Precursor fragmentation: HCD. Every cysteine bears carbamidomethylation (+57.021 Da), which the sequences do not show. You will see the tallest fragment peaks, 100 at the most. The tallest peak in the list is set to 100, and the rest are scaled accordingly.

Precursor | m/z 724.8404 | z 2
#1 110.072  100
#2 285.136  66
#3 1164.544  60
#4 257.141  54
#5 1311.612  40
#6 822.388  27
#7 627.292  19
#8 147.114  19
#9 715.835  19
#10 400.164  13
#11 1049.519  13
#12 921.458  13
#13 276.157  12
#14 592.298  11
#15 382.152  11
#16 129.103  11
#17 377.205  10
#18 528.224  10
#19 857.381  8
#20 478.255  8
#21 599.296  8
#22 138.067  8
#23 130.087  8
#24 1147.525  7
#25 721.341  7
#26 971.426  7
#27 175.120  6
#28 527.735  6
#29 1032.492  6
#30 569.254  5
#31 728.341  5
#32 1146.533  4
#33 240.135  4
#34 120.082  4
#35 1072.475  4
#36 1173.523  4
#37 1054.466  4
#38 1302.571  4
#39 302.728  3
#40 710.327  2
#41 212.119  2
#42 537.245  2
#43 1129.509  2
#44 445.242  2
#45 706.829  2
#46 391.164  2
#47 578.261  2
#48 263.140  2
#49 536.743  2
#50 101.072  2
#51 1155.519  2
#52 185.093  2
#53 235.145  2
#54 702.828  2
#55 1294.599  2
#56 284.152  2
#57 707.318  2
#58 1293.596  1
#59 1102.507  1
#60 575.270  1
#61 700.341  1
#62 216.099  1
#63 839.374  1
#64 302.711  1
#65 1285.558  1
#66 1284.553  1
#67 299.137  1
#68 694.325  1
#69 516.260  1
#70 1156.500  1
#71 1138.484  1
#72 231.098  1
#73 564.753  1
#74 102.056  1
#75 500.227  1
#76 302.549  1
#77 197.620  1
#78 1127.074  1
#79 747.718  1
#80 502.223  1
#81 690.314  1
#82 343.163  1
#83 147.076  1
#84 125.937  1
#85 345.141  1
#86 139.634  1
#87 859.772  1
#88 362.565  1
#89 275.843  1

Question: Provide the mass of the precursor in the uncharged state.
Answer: Applying (m/z − 1.00728) × 2 yields 1447.666 Da.

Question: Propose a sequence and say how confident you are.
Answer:
1. HFDQVTENTTEK (99%)

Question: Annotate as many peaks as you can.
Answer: {"110.072": "imm(H)", "285.136": "b2", "1164.544": "y10", "257.141": "a2", "1311.612": "y11", "822.388": "y7", "627.292": "b5", "147.114": "y1", "715.835": "precursor-H2O²⁺", "400.164": "b3", "1049.519": "y9", "921.458": "y8", "276.157": "y2", "592.298": "y5", "382.152": "b3-H2O", "129.103": "y1-H2O", "377.205": "y3", "528.224": "b4", "857.381": "b7", "478.255": "y4", "599.296": "a5", "130.087": "y1-NH3", "1147.525": "y10-NH3", "721.341": "y6", "971.426": "b8", "527.735": "b9-H2O²⁺", "1032.492": "y9-NH3", "728.341": "b6", "1146.533": "y10-H2O", "120.082": "imm(F)", "1072.475": "b9", "1173.523": "b10", "1054.466": "b9-H2O", "1302.571": "b11", "710.327": "b6-H2O", "537.245": "b9²⁺+i", "391.164": "internal-FDQ", "578.261": "b10-H2O²⁺", "536.743": "b9²⁺", "101.072": "imm(Q)", "1155.519": "b10-H2O", "1294.599": "y11-H2O+i", "1293.596": "y11-H2O", "575.270": "y5-NH3", "700.341": "a6", "216.099": "internal-NT", "839.374": "b7-H2O", "1285.558": "b11-H2O+i", "1284.553": "b11-H2O", "516.260": "y9-H2O²⁺", "1156.500": "b10-NH3", "231.098": "internal-TE", "102.056": "imm(E)", "500.227": "a4", "343.163": "internal-DQV", "345.141": "internal-TEN"}